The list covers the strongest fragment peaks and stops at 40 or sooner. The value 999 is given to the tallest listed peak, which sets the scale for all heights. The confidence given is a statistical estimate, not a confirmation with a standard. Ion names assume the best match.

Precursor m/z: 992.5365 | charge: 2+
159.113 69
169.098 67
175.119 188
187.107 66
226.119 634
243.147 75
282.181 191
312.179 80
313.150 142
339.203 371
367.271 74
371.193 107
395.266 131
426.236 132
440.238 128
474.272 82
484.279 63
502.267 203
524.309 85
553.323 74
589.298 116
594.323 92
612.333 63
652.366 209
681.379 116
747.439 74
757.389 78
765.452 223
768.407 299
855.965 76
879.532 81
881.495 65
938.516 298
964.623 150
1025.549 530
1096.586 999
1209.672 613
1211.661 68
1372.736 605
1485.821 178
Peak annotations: a2+ (159.113), b2-H2O+ (169.098), y1+ (175.119), b2+ (187.107), int PQ (226.119), y2+ (312.179), int SPQ (313.150), int PQL (339.203), b4+ (371.193), int SPQL (426.236), y3+ (440.238), int PQLY (502.267), y4+ (553.323), b6-H2O+ (594.323), b6+ (612.333), y6+ (681.379), b7-H2O+ (757.389), y7+ (768.407), y16++ (855.965), y8+ (881.495), y9+ (938.516), y10+ (1025.549), y11+ (1096.586), y12+ (1209.672), y13+ (1372.736), y14+ (1485.821)
Top hit: SVSPQLYIASGISGAIQHR - 0.99
Modified residues: none; Molecular formula: C87H142N26O27; Theoretical neutral mass: 1983.0538 Da; From protein: Electron transfer flavoprotein subunit alpha/FixB family protein (OGH68_04225, A0ABY6I1B5); Location: 254-272; Protein's organism: Streptomyces peucetius

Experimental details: Sample organism: Streptomyces peucetius subsp. caesius. Enzyme used for proteolysis: trypsin. Instrument: Q Exactive HF; fragmentation: HCD.